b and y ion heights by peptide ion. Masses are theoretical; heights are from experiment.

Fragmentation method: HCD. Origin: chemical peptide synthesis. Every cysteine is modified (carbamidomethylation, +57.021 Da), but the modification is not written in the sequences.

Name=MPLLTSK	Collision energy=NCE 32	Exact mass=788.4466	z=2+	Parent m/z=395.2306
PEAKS
658.413 = 100% "y6"
329.710 = 85% "y6 2+"
448.277 = 75% "y4"
335.193 = 69% "y3"
561.361 = 66% "y5"
234.145 = 37% "y2"
147.113 = 21% "y1"
342.185 = 10% "b3"
229.101 = 5% "b2"

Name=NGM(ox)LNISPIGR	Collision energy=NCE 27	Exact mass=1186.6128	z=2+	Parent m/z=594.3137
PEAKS
529.309 = 100% "y5"
756.436 = 61% "y7"
319.107 = 48% "b3"
869.520 = 46% "y8"
442.277 = 44% "y4"
642.393 = 36% "y6"
232.140 = 14% "y2"
175.119 = 12% "y1"
432.191 = 10% "b4"
659.318 = 10% "b6"
546.234 = 8% "b5"
508.781 = 7% "y9 2+"
172.072 = 4% "b2"
537.292 = 3% "y10 2+"
746.350 = 3% "b7"
1016.556 = 2% "y9"
1073.577 = 2% "y10"
345.224 = 1% "y3"

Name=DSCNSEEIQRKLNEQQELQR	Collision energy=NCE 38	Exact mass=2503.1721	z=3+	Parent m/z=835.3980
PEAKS
175.119 = 100% "y1"
1014.527 = 88% "y16 2+"
1071.549 = 77% "y17 2+"
841.968 = 75% "y13 2+"
906.490 = 73% "y14 2+"
971.011 = 62% "y15 2+"
1044.507 = 57% "y8"
416.262 = 54% "y3"
785.426 = 49% "y12 2+"
801.421 = 45% "y6"
673.363 = 42% "y5"
203.066 = 37% "b2"
930.464 = 33% "y7"
1157.591 = 31% "y9"
545.304 = 27% "y4"
721.397 = 27% "y11 2+"
303.178 = 21% "y2"
363.097 = 21% "b3"
1285.686 = 18% "y10"
1151.564 = 15% "y18 2+"
643.347 = 7% "y10 2+"
477.140 = 6% "b4"
730.844 = 5% "b12 2+"
564.172 = 4% "b5"

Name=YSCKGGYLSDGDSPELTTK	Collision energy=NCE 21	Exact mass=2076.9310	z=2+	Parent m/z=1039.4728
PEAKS
1303.526 = 100% "b12"
775.420 = 98% "y7"
1131.478 = 95% "b10"
947.468 = 93% "y9"
1149.527 = 71% "y11"
1539.717 = 57% "y15"
929.419 = 50% "b8"
914.425 = 43% "y17 2+"
1262.611 = 40% "y12"
816.334 = 33% "b7"
834.410 = 33% "y16 2+"
539.228 = 31% "b4"
349.208 = 29% "y3"
1390.558 = 29% "b13"
1616.653 = 29% "b15"
1062.495 = 26% "y10"
957.941 = 24% "y18 2+"
1016.451 = 21% "b9"
248.160 = 19% "y2"
688.388 = 19% "y6"
462.292 = 17% "y4"
596.250 = 17% "b5"
915.896 = 17% "b17 2+"
966.420 = 17% "b18 2+"
411.133 = 12% "b3"
653.271 = 12% "b6"

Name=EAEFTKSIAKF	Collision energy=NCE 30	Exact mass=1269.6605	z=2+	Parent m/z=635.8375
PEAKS
294.181 = 100% "y2"
166.086 = 95% "y1"
201.087 = 78% "b2"
330.130 = 65% "b3"
794.477 = 64% "y7"
941.545 = 62% "y8"
535.798 = 53% "y9 2+"
553.298 = 48% "b10 2+"
977.494 = 48% "b9"
571.316 = 45% "y10 2+"
693.429 = 41% "y6"
365.218 = 36% "y3"
565.334 = 36% "y5"
1070.588 = 34% "y9"
471.276 = 23% "y8 2+"
906.457 = 23% "b8"
477.198 = 22% "b4"
578.246 = 15% "b5"
793.373 = 15% "b7"
478.302 = 11% "y4"
1141.625 = 8% "y10"

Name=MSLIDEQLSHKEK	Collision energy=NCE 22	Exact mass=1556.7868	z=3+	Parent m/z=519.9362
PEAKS
713.880 = 100% "y12 2+"
670.364 = 61% "y11 2+"
613.822 = 32% "y10 2+"
557.280 = 16% "y9 2+"
219.080 = 15% "b2"
332.164 = 4% "b3"
499.767 = 4% "y8 2+"
628.341 = 1% "y5"

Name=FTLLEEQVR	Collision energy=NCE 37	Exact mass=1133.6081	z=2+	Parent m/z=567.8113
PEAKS
773.415 = 100% "y6"
660.331 = 86% "y5"
886.499 = 81% "y7"
531.289 = 38% "y4"
249.123 = 24% "b2"
175.119 = 20% "y1"
987.547 = 19% "y8"
402.246 = 18% "y3"
274.187 = 5% "y2"
362.207 = 2% "b3"
387.211 = 1% "y6 2+"

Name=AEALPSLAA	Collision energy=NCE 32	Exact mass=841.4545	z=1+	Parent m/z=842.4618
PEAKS
272.124 = 100% "b3"
458.261 = 88% "y5"
201.087 = 38% "b2"
569.293 = 15% "b6"
385.208 = 11% "b4"
274.176 = 10% "y3"
361.208 = 5% "y4"
571.345 = 5% "y6"
161.092 = 4% "y2"
682.377 = 4% "b7"
753.414 = 2% "b8"

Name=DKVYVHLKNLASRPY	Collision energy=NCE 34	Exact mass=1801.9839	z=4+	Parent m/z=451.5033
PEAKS
522.267 = 100% "y4"
593.304 = 95% "y5"
182.081 = 60% "y1"
279.134 = 27% "y2"
599.838 = 16% "y10 2+"
244.129 = 14% "b2"
706.388 = 14% "y6"
343.198 = 13% "b3"
435.235 = 9% "y3"
506.261 = 9% "b4"
820.431 = 9% "y7"
371.698 = 6% "b6 2+"
492.287 = 6% "b8 2+"
549.309 = 6% "b9 2+"
855.472 = 6% "b7"
948.526 = 6% "y8"
531.309 = 5% "y9 2+"
649.372 = 5% "y11 2+"
641.369 = 4% "b11 2+"
730.904 = 4% "y12 2+"
742.388 = 4% "b6"
474.767 = 3% "y8 2+"
297.156 = 2% "y5 2+"
366.542 = 2% "b9 3+"
433.251 = 2% "y11 3+"
487.605 = 2% "y12 3+"
1061.610 = 2% "y9"

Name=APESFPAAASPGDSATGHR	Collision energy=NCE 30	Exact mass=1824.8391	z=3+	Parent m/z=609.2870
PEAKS
449.212 = 100% "y9 2+"
897.417 = 68% "y9"
647.810 = 38% "y14 2+"
800.365 = 24% "y8"
492.728 = 22% "y10 2+"
771.367 = 21% "b8"
628.316 = 18% "y6"
470.247 = 15% "y4"
700.330 = 15% "b7"
984.449 = 15% "y10"
169.097 = 13% "b2"
842.404 = 12% "b9"
532.240 = 10% "b5"
743.343 = 10% "y7"
541.284 = 9% "y5"
369.199 = 8% "y3"
929.436 = 7% "b10"
385.172 = 6% "b4"
1055.486 = 6% "y11"
175.119 = 5% "y1"
298.140 = 5% "b3"
721.345 = 5% "y15 2+"
314.662 = 4% "y6 2+"
1126.524 = 4% "y12"
312.178 = 3% "y2"
528.247 = 3% "y11 2+"
563.765 = 3% "y12 2+"
764.861 = 3% "y16 2+"
235.627 = 2% "y4 2+"
271.146 = 2% "y5 2+"
372.175 = 2% "y7 2+"
400.686 = 2% "y8 2+"
599.284 = 2% "y13 2+"
829.382 = 2% "y17 2+"

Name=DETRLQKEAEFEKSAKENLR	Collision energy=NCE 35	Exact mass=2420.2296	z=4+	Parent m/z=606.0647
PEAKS
531.289 = 100% "y4"
245.077 = 87% "b2"
817.453 = 87% "y7"
711.373 = 80% "y12 2+"
175.119 = 73% "y1"
500.757 = 70% "b8 2+"
473.277 = 67% "y8 2+"
611.333 = 67% "y10 2+"
743.368 = 67% "b6"
659.383 = 53% "y5"
402.246 = 50% "y3"
730.421 = 47% "y6"
409.230 = 43% "y7 2+"
502.226 = 43% "b4"
775.894 = 43% "y13 2+"
726.394 = 40% "y18 3+"
615.310 = 30% "b5"
675.854 = 30% "y11 2+"
330.195 = 27% "y5 2+"
537.799 = 23% "y9 2+"
945.548 = 23% "y8"
365.714 = 20% "y6 2+"
871.463 = 20% "b7"
536.275 = 17% "b9 2+"
839.942 = 17% "y14 2+"
288.203 = 13% "y2"
560.297 = 10% "y14 3+"
1074.590 = 10% "y9"
251.616 = 7% "b4 2+"
436.235 = 7% "b7 2+"
600.796 = 7% "b10 2+"
674.331 = 7% "b11 2+"
738.852 = 7% "b12 2+"
769.408 = 7% "y19 3+"
346.124 = 3% "b3"
630.990 = 3% "b16 3+"
802.899 = 3% "b13 2+"
1000.506 = 3% "b8"

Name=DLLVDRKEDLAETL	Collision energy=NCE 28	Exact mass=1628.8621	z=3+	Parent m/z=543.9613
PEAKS
229.118 = 100% "b2"
132.102 = 98% "y1"
342.202 = 70% "b3"
233.150 = 69% "y2"
699.367 = 58% "b12 2+"
749.891 = 56% "b13 2+"
701.383 = 48% "y12 2+"
644.841 = 17% "y11 2+"
634.846 = 13% "b11 2+"
441.271 = 10% "b4"
485.272 = 10% "b8 2+"
542.785 = 8% "b9 2+"
599.327 = 6% "b10 2+"
712.399 = 6% "b6"
556.298 = 5% "b5"
969.536 = 5% "b8"
595.307 = 4% "y10 2+"
840.494 = 4% "b7"
1084.563 = 3% "b9"